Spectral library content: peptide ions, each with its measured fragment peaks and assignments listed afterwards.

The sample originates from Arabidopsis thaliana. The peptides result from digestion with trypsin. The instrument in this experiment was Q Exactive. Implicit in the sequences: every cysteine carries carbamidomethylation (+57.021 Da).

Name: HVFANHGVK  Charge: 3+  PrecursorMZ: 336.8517
x=120.082, intensity=6259, ion=immonium F
x=129.103, intensity=5805, ion=y1-H2O
x=130.087, intensity=4860, ion=y1-NH3
x=136.076, intensity=420
x=138.067, intensity=960
x=142.123, intensity=2071
x=147.114, intensity=3960, ion=y1
x=157.097, intensity=342, ion=int GV
x=164.119, intensity=2077
x=175.120, intensity=1081
x=187.145, intensity=3037
x=191.118, intensity=892, ion=int FA-CO
x=195.088, intensity=1205, ion=int HG
x=209.141, intensity=7778, ion=a2
x=215.140, intensity=1431
x=219.113, intensity=293, ion=int FA
x=219.151, intensity=1363, ion=int VF-CO
x=220.635, intensity=1242, ion=y4++
x=230.631, intensity=3369
x=235.084, intensity=287
x=237.136, intensity=5600, ion=b2
x=244.166, intensity=322
x=246.183, intensity=340, ion=y2
x=247.144, intensity=291, ion=int VF
x=252.110, intensity=334, ion=int NH
x=260.629, intensity=1273
x=275.078, intensity=1074
x=276.144, intensity=281, ion=b5-H2O++
x=294.157, intensity=786, ion=int HGV
x=303.204, intensity=2300, ion=y3
x=331.171, intensity=1366
x=339.678, intensity=1151
x=345.162, intensity=2802, ion=b6-NH3++
x=346.158, intensity=304
x=353.676, intensity=2110, ion=b6++
x=363.148, intensity=384
x=363.199, intensity=2123
x=366.193, intensity=2339, ion=b3-H2O
x=373.182, intensity=319, ion=b7-H2O++
x=373.671, intensity=1136, ion=b7-NH3++
x=374.178, intensity=319
x=382.188, intensity=2269, ion=b7++
x=384.206, intensity=1313, ion=b3
x=386.708, intensity=418, ion=y7++
x=440.262, intensity=1147, ion=y4
x=442.232, intensity=422
x=443.224, intensity=395
x=455.239, intensity=930, ion=b4
x=460.253, intensity=9999
x=462.213, intensity=713
x=479.238, intensity=414
x=510.212, intensity=398
x=527.239, intensity=1191
x=537.281, intensity=325, ion=y5-NH3
x=541.285, intensity=283
x=554.314, intensity=486, ion=y5
x=561.298, intensity=886
x=569.287, intensity=2839, ion=b5
x=608.316, intensity=1208, ion=y6-NH3
x=609.281, intensity=277
x=625.347, intensity=1398, ion=y6
x=626.316, intensity=945
x=755.383, intensity=352, ion=y7-NH3
x=772.409, intensity=442, ion=y7
Reliability: confident, 99%